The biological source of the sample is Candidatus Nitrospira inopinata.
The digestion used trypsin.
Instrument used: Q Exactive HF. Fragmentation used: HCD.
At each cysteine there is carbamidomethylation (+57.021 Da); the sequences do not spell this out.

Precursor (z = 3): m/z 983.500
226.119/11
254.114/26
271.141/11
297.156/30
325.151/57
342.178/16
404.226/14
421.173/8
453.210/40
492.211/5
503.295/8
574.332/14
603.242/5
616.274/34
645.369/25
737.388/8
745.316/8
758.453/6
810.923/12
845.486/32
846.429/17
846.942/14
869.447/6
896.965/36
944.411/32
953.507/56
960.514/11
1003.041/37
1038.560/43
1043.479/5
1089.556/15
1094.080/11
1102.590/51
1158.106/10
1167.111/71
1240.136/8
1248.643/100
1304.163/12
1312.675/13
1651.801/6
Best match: [-17.0265]-QAAAQYEQAVLTAFREVEDSLAAVGTAR
Estimated confidence: 99%
PTMs: cyclisation to pyroglutamate on the N-terminus | Calculated mass: 2947.4676 Da | Cleavages seen: 19 of 27 | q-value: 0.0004 | Protein: Outer membrane protein OprM (oprM, A0A0S4KS28) | Location: 360-387 | Measured neutral mass: 2947.478 Da
Fragment ions: [(404.226, "y4"), (503.295, "y5 +V"), (574.332, "y6 +A"), (645.369, "y7 +A"), (758.453, "y8 +L"), (845.486, "y9 +S"), (960.514, "y10 +D"), (1089.556, "y11 +E"), (737.388, "y14^2 +REV"), (810.923, "y15^2 +F"), (896.965, "y17^2 +TA"), (953.507, "y18^2 +L"), (1003.041, "y19^2 +V"), (1038.560, "y20^2 +A"), (1102.590, "y21^2 +Q"), (1167.111, "y22^2 +E"), (1248.643, "y23^2 +Y"), (1312.675, "y24^2 +Q"), (254.114, "b3 +[-17.0265]-QAA"), (325.151, "b4 +A"), (453.210, "b5 +Q"), (616.274, "b6 +Y"), (745.316, "b7 +E"), (944.411, "b9 +QA"), (1043.479, "b10 +V"), (1094.080, "y21-NH3^2"), (1158.106, "y22-H2O^2"), (1240.136, "y23-NH3^2"), (1304.163, "y24-NH3^2"), (226.119, "a3"), (297.156, "a4"), (271.141, "int AAQ"), (342.178, "int AAAQ"), (421.173, "int QYE"), (492.211, "int AQYE")]